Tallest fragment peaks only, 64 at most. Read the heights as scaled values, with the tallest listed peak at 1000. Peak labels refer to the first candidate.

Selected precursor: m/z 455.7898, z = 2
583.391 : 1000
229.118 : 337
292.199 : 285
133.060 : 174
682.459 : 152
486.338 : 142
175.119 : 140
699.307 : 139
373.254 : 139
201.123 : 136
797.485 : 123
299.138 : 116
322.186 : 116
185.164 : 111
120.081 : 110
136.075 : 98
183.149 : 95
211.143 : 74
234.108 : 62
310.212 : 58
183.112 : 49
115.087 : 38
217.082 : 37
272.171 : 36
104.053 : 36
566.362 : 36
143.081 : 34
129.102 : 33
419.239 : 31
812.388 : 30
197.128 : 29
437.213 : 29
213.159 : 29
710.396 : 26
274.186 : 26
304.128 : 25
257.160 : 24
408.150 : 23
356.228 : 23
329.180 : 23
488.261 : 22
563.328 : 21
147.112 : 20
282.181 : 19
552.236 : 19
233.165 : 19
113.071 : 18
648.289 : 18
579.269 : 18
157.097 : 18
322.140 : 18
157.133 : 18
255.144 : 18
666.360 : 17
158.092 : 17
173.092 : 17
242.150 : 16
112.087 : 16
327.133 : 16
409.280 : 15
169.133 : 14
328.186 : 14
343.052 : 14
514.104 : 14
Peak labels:
ion	m/z
y1	175.119
y2	274.186
y3	373.254
y4	486.338
y5	583.391
y5++	292.199
y6	682.459
y7	797.485
b2	229.118
b3	328.186
y1-NH3	158.092
y2-NH3	257.160
y3-NH3	356.228
y5-NH3	566.362
a2	201.123
int. VP-CO	169.133
int. PI-CO	183.149
int. VP	197.128
int. PI	211.143
int. VPI	310.212
int. VPIV	409.280
immonium R-NH3	112.087
Best match: LDVPIVVR
Assignment confidence: 99%
Mass error: +0.3 ppm | Intensity explained: 62% | Bond coverage: 7 of 7 | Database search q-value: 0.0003 | Protein: Succinate--CoA ligase [GDP-forming] subunit beta, mitochondrial (LOC116305138, A0A6P8IUW5) | Precursor neutral mass: 909.565 Da | Order not shown by the fragments: none
Apparently also in the isolation window: VIFDDFR, charge 2, m/z 456.23; its peaks: b2 213.159, y2 322.186, y3 437.213, y4 552.236, y5 699.307, y6 812.388

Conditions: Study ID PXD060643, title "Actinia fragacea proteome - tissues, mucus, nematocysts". The sample analysed here came from Actinia fragacea. Experimental condition: material: nematocysts; extract: SDT buffer protein extract, trypsin digest. Proteins were proteolysed with trypsin. Spectra were acquired on Q Exactive HF.